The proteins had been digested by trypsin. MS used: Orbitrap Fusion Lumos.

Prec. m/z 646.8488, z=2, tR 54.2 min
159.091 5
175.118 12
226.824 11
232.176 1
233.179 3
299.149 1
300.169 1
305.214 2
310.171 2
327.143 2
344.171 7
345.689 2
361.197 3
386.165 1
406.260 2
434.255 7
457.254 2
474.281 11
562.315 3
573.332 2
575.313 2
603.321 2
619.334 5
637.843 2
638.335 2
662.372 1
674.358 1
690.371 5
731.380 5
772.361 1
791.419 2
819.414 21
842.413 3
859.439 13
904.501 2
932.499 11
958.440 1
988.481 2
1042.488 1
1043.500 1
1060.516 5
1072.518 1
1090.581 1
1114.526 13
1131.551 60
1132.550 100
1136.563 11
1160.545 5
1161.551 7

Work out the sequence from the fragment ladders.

At charge 2+, a precursor m/z of 646.8488 gives a neutral mass of 1291.683 Da.

From a start of water plus a proton (19.018), the y ions read from the C-terminal end:
y1 175.118: +156.100 = R
y2 361.197: +186.079 = W
y3 474.281: +113.084 = L/I
y4 603.321: +129.040 = E
y5 674.358: +71.037 = A
y6 731.380: +57.022 = G
y7 859.439: +128.059 = Q
Going from the last y ion to the whole peptide (MH+): 433.25 = E with the terminal +304.21

b series | from N-terminus | start H+ (1.007):
b1 434.255: +433.248 = E with the terminal +304.21
b2 562.315: +128.060 = Q
b3 619.334: +57.019 = G
b4 690.371: +71.037 = A
b5 819.414: +129.043 = E
b6 932.499: +113.085 = L/I
The last b ion falls 342.18 short of MH+ minus water, which corresponds to a gap that may be R + W (this step gives no order)

It matches (tmtpro)-EQGAELWR, which is 1291.685 Da by calculation. The steps do not tell L from I, so the letters chosen there are not shown by the ladders.

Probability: 0.99
What each peak is: 159.09 Imm-W | 175.12 y1 | 305.21 tag ion | 344.17 y2-NH3 | 361.20 y2 | 386.17 int QGAE | 406.26 a1 | 434.26 b1 | 457.25 y3-NH3 | 474.28 y3 | 562.32 b2 | 603.32 y4 | 619.33 b3 | 637.84 prec-H2O++ | 638.34 prec-NH3++ | 662.37 a4 | 674.36 y5 | 690.37 b4 | 731.38 y6 | 791.42 a5 | 819.41 b5 | 842.41 y7-NH3 | 859.44 y7 | 904.50 a6 | 932.50 b6